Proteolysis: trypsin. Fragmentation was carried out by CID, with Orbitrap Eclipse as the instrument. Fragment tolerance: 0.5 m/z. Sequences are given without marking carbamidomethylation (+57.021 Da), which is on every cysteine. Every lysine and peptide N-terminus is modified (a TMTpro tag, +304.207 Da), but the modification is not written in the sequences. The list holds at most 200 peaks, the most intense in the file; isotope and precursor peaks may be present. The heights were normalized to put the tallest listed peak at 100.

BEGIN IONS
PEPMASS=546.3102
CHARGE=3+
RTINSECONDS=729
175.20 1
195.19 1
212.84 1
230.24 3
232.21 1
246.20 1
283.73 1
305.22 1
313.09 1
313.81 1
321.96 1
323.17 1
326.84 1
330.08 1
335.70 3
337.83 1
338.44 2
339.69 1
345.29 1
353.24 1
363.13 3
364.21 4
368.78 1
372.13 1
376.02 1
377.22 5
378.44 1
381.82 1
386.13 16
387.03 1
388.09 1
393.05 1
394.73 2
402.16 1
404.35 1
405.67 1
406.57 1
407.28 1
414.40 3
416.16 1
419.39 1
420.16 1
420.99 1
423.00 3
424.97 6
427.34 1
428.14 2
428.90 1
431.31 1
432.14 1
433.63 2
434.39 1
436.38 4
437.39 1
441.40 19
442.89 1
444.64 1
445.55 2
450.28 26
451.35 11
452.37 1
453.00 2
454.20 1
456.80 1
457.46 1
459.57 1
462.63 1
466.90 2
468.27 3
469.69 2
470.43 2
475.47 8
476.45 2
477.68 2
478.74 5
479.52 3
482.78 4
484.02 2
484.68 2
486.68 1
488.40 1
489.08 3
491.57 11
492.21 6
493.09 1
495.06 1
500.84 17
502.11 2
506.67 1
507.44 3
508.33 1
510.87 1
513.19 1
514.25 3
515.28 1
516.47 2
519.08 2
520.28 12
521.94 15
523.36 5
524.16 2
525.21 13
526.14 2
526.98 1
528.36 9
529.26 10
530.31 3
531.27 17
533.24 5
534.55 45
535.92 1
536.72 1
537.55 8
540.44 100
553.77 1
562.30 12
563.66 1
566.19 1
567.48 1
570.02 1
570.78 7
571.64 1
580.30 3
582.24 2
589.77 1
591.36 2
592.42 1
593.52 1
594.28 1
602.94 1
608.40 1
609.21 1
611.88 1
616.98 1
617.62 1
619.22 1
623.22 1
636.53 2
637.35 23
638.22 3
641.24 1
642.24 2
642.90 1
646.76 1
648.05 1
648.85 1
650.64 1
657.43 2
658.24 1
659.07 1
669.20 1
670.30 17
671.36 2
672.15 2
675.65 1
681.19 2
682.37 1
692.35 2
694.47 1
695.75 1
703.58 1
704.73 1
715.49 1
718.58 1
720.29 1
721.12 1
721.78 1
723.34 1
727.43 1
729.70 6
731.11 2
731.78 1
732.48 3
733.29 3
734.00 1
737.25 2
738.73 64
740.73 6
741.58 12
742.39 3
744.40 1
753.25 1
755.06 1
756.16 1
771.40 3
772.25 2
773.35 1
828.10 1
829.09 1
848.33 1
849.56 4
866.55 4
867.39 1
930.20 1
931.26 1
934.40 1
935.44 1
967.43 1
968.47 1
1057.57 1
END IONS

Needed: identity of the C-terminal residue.
Lysine, K.

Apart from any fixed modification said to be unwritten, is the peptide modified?
Yes, the peptide has formylation on T8.

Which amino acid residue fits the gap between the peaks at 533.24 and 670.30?
Observed 137.06, residue mass 137.06, matched to histidine (H).

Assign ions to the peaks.
580.30 [y2 +T(+27.99)K], 637.35 [y3 +G], 738.73 [y4 +T], 866.55 [y5 +Q], 533.24 [b2 +VE], 670.30 [b3 +H], 771.40 [b4 +T], 386.13 [b4^2], 450.28 [b5^2 +Q], 500.84 [b6^2 +T], 529.26 [b7^2 +G], 562.30 [y2-H2O], 475.47 [y6-H2O^2], 441.40 [b5-H2O^2], 520.28 [b7-H2O^2], 540.44 [prec-H2O^3], 638.22 [y3 M+1], 671.36 [b3 M+1], 867.39 [y5 M+1]

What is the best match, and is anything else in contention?
VEHTQTGT(+27.99)K
Match confidence: probable, 90%

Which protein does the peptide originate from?
Glycogen phosphorylase, liver form (Pygl, Q9ET01), residues 207 to 215.

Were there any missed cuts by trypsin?
No missed cleavages.

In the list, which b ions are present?
b2, b3, b4, b5, b6 and b7.